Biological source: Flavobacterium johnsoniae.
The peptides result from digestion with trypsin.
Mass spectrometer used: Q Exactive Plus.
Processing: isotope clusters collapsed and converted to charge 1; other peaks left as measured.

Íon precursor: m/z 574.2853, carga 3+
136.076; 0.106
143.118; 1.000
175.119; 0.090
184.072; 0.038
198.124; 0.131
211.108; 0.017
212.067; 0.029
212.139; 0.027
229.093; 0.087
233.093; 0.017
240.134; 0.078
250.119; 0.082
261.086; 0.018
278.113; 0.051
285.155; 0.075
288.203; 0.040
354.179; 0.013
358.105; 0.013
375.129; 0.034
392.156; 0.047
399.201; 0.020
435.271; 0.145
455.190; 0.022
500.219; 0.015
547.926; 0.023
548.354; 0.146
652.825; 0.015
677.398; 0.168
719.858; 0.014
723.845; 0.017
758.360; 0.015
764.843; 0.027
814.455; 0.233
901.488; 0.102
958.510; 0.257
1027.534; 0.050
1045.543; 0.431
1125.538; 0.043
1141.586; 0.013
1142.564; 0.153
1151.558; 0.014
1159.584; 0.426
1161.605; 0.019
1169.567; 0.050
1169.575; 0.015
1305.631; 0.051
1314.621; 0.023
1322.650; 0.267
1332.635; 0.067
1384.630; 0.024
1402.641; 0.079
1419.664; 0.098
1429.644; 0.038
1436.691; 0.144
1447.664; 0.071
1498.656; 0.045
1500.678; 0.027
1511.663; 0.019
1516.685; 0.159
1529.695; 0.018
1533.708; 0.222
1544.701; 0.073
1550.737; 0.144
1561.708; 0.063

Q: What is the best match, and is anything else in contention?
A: [+57.0215]-LNNYNSGSHEIFLR, probability 85% / anything else, probability 15%

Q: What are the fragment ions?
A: imm Y at 136.08, a1 at 143.12, y1 at 175.12, internal NN at 229.09, internal NY-CO at 250.12, internal NY at 278.11, b2 at 285.16, y2 at 288.20, internal NNY at 392.16, b3 at 399.20, y3 at 435.27, y4 at 548.35, y11-H2O++ at 652.83, y5 at 677.40, y6 at 814.46, y7 at 901.49, y8 at 958.51, y9-H2O at 1027.53, y9 at 1045.54, y10-NH3 at 1142.56, y10 at 1159.58, y11-NH3 at 1305.63, y11 at 1322.65, y12-NH3 at 1419.66, y12 at 1436.69, b13-NH3 at 1529.70, y13-NH3 at 1533.71, y13 at 1550.74

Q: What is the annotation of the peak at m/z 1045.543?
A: m/z 1045.543 represents y9, namely the last 9 residues (SGSHEIFLR), charge 1+.

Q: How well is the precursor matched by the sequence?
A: Compared with the calculated m/z (574.2849), the error amounts to +0.7 ppm.